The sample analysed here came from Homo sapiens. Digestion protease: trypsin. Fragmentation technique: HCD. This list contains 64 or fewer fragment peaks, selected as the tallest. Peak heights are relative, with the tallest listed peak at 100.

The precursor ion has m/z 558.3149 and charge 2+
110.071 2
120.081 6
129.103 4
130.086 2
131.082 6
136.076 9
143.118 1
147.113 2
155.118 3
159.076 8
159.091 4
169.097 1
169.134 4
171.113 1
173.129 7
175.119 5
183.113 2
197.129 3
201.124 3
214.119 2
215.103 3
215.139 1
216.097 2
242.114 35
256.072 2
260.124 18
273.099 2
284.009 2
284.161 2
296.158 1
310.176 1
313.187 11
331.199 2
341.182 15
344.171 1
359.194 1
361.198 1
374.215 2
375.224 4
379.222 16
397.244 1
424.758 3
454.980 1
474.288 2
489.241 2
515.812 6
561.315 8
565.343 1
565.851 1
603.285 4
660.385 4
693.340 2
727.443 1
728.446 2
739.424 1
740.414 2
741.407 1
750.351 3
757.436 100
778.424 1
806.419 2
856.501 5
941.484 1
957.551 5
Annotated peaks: 757.436 y6 | 242.114 b3-H2O | 260.124 b3 | 379.222 y6 2+ | 341.182 b4-H2O | 561.315 y4 | 159.076 b2 | 173.129 internal TV-CO | 131.082 a2 | 957.551 y8 | 856.501 y7 | 175.119 y1 | 660.385 y5 | 169.134 internal VP-CO | 159.091 imm W | 197.129 internal VP | 201.124 internal TV | 740.414 y6-NH3 | 183.113 internal TV-H2O | 474.288 y3 | 331.199 a4 | 284.161 internal PVS | 739.424 y6-H2O | 361.198 y2 | 344.171 y2-NH3 | 359.194 b4 | 397.244 internal TVPV
Putative peptide: SATVPVSIWR (firm, 99%)
Molecular formula: C51H82N14O14
Calculated mass: 1114.6135 Da
Matched intensity: 73%
Cleavages seen: 8 of 9
Protein: Meckelin (TMEM67, Q5HYA8)
Protein positions: 660-669
Observed mass: 1114.615 Da
Residues whose order the peaks leave open: S1-A2